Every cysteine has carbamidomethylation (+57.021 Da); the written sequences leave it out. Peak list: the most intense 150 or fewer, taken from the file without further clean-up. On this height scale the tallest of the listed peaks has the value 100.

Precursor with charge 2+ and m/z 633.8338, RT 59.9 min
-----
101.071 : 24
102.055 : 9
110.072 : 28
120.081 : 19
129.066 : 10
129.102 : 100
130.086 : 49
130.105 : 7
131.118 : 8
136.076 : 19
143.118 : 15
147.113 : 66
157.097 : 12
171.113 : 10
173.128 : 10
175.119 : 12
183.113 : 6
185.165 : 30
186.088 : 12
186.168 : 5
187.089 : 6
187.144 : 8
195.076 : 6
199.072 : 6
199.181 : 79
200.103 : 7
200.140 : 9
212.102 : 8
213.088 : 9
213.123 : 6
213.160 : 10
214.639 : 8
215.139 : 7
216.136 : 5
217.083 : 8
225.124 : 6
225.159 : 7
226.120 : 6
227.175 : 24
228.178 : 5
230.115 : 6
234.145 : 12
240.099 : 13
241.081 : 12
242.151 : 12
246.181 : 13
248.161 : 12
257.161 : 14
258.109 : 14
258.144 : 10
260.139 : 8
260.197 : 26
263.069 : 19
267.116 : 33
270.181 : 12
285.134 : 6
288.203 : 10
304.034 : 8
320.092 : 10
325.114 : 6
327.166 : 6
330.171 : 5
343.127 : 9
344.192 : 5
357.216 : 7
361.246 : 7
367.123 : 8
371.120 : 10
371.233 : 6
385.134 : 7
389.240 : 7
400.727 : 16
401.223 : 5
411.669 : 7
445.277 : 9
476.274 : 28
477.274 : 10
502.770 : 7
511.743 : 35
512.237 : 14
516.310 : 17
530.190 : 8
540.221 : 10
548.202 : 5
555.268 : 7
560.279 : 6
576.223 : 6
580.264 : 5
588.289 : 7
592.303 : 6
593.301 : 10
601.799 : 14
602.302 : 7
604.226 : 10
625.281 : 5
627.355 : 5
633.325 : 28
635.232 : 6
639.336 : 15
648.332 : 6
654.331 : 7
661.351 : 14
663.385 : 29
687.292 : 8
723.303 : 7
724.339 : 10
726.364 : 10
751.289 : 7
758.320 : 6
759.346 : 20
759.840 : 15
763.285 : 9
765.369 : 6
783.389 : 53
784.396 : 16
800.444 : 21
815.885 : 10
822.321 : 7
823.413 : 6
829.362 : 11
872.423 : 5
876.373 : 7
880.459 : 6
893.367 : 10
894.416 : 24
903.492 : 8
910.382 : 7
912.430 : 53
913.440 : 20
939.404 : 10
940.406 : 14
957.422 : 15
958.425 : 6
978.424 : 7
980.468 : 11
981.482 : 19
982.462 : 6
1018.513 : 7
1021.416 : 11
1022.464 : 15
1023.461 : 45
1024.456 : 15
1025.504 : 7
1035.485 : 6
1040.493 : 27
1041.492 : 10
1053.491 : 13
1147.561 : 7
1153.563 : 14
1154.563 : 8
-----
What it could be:
1. ILQEGSYSELK	confident
Elemental formula: C56H91N13O20; Calculated monoisotopic mass: 1265.6503 Da; Error: +2.1 ppm; Explained intensity: 41%; Bonds covered: 10 of 10; Source protein: Phosphate ABC transporter substrate-binding protein (HCBAA847_0507, A0AAI8QGH7); Protein's organism: Helicobacter cinaedi; Precursor neutral mass: 1265.653 Da
Matched peaks: 101.071: imm. Q; 102.055: imm. E; 129.102: y1-H2O; 130.086: y1-NH3; 130.105: y1-H2O+i; 136.076: imm. Y; 147.113: y1; 199.181: a2; 227.175: b2; 228.178: b2+i; 260.197: y2; 371.233: y3-H2O; 389.240: y3; 476.274: y4; 477.274: y4+i; 511.743: y9-H2O²⁺; 512.237: y9-NH3²⁺; 639.336: y5; 726.364: y6; 783.389: y7; 784.396: y7+i; 894.416: y8-H2O; 912.430: y8; 913.440: y8+i; 1023.461: y9-NH3; 1024.456: y9-NH3+i; 1040.493: y9; 1041.492: y9+i; 1153.563: y10; 1154.563: y10+i
Probable second peptide in the scan: M[Oxidation]DGFHFAAQVK, 2+, precursor 633.80. Ions: 246.181: y2; 263.069: b2; 320.092: b3; 445.277: y4; 516.310: y5; 663.385: y6; 751.289: b6; 800.444: y7; 822.321: b7; 893.367: b8; 1021.416: b9

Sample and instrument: Material from Helicobacter cinaedi CCUG 18818 = ATCC BAA-847 was analysed. Bacterial cells lysed in SDS/urea, reduced with DTT, alkylated with iodoacetamide, trypsin digested, StageTip desalted; nanoLC on 50 cm C18 column, Q Exactive HF-X DDA top-15 HCD; Mascot and X! Tandem search. The sample: strain: ATCC BAA-847. Protease used: trypsin.